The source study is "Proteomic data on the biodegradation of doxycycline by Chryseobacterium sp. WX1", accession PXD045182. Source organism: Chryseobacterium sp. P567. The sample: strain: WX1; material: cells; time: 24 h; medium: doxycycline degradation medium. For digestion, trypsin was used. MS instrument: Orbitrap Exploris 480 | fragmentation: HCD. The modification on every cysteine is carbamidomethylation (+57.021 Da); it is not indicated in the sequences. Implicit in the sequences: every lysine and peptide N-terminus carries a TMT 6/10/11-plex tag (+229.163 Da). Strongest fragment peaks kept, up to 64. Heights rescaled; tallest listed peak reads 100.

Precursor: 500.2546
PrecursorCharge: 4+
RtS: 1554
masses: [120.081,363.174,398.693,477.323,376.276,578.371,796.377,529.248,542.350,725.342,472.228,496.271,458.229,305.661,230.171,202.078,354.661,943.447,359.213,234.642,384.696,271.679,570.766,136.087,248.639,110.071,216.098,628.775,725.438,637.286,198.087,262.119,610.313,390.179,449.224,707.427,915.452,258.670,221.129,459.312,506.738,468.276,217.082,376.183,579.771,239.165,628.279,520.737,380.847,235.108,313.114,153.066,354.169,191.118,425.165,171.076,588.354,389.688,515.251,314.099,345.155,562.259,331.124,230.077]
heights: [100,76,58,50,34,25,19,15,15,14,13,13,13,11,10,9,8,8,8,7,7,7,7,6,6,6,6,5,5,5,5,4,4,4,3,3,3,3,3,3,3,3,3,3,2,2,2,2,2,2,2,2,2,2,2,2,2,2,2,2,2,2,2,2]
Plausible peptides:
* EHNDAFNTDFTTK (prob. 99%)
Molecular formula: C82[13C]8H134N20[15N]2O29; Intensity explained: 84%; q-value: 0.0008; Source protein: Chorismate synthase (aroC, A0AAD1DVM8); Measured neutral mass: 1996.989 Da; Residues whose order the peaks leave open: none
Annotation:
- immonium F, 120.08
- b4++, 363.17
- b5++, 398.69
- y2, 477.32
- y1, 376.28
- y3, 578.37
- b5, 796.38
- b7++, 529.25
- b4, 725.34
- b6++, 472.23
- b2, 496.27
- b3++, 305.66
- tag ion, 230.17
- b4-NH3++, 354.66
- b6, 943.45
- b1, 359.21
- b8-H2O++, 570.77
- b2++, 248.64
- immonium H, 110.07
- int(NT), 216.10
- b9-NH3++, 628.78
- y4, 725.44
- b9++, 637.29
- int(NT-H2O), 198.09
- int(FN), 262.12
- b3, 610.31
- b5-NH3++, 390.18
- y4-H2O, 707.43
- a6, 915.45
- y2-H2O, 459.31
- a2, 468.28
- int(TD), 217.08
- b8++, 579.77
- y2++, 239.17
- b9-H2O++, 628.28
- b7-NH3++, 520.74
- int(NTD-H2O), 313.11
- b4-H2O++, 354.17
- b5-H2O++, 389.69
- int(NTD), 331.12
- int(ND), 230.08